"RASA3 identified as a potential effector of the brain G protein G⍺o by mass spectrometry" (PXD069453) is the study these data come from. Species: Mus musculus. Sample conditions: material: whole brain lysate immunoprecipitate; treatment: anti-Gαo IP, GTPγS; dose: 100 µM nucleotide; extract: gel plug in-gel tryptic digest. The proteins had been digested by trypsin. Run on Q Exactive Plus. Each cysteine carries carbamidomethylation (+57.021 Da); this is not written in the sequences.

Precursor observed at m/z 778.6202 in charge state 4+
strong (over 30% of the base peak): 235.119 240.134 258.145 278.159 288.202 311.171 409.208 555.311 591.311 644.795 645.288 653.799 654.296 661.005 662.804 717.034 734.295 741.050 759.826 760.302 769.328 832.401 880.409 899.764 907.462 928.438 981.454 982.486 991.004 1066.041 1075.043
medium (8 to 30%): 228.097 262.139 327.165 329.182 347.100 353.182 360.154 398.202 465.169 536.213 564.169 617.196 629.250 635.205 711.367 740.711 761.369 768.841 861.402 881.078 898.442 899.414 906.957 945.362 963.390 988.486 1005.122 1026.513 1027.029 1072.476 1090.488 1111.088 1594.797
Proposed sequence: VASASGGSCDAPAPAPFNHRPGSHLDSHRR
How sure: 90%
Modified residues: only the fixed ones | Elemental formula: C129H199N47O42S | Theoretical neutral mass: 3110.4601 Da | Bond coverage: 12 of 29 | Precursor neutral mass: 3110.452 Da | Order not fixed by the main ion series: V1-S3, C9-D10, P14-A15, P16-D26, S27-R30
Matched peaks:
b3-H2O: 240.13
y17^2: 991.00
y4: 555.31
b3: 258.15
y17^3: 661.01
y4^2: 278.16
b4-H2O: 311.17
y19^2: 1075.04
y19^3: 717.03
y17-NH3^2: 982.49
y24^3: 880.41
y20^3 13C: 741.05
y26^3: 928.44
y19-H2O^2: 1066.04
y22^3: 832.40
y20^3: 740.71
y15^2: 906.96
y15-NH3^2: 898.44
b11: 963.39
y23^3: 861.40
y25^3: 899.41
int. CDA: 347.10
b4: 329.18
y18^2: 1026.51
b11-H2O: 945.36
b5-H2O: 398.20